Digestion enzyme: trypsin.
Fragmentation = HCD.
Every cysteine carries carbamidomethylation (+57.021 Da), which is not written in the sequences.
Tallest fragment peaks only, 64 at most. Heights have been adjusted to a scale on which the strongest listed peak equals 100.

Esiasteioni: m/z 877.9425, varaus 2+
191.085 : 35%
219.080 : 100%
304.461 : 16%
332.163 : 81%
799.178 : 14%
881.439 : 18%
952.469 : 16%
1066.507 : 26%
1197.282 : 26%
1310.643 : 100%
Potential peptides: {"SMIIPFNATVEQYNK": "very likely, 90%"}
Chemical formula: C79H123N19O24S
Share of listed intensity explained: 87%
Bond coverage: 6 of 14
Observed mass: 1753.870 Da
Residues whose order the peaks leave open: S1-M2, P5-F6, T9-K15
Peak labels: 191.085: a2, 219.080: b2, 332.163: b3, 881.439: y7, 952.469: y8, 1066.507: y9, 1310.643: y11